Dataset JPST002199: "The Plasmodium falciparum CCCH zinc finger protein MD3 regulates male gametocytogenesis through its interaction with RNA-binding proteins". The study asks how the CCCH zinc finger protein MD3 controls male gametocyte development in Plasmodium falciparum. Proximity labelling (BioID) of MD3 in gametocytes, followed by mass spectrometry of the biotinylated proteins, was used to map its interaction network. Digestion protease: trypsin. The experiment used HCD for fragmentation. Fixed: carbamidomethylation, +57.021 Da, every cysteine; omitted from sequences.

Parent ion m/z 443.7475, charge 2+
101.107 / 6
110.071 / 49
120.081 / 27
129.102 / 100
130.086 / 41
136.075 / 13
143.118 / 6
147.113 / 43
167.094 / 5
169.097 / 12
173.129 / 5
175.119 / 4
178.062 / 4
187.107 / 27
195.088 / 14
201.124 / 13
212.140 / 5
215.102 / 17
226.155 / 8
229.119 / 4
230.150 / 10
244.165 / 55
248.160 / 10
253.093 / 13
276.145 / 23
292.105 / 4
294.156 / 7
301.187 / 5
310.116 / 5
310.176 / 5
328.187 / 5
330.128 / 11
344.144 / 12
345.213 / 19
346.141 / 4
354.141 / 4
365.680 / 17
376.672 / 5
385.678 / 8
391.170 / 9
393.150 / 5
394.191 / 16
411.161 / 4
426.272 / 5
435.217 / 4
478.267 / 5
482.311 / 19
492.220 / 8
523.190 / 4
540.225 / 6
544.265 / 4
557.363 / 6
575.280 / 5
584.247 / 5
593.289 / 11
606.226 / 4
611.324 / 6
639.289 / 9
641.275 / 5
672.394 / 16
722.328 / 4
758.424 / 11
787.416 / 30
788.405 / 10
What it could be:
#1 VDDIVTPK: 99%
Chemical formula: C39H67N9O14
Monoisotopic mass: 885.4807 Da
Bonds covered: 6 of 7
Order not shown by the fragments: I4-V5
Peak annotations: 101.11: immonium K, 129.10: y1-H2O, 130.09: y1-NH3, 147.11: y1, 187.11: a2, 215.10: b2, 226.16: y2-H2O, 244.17: y2, 328.19: y3-NH3, 330.13: b3, 344.14: int(DDI), 345.21: y3, 426.27: y4-H2O, 557.36: y5, 672.39: y6, 787.42: y7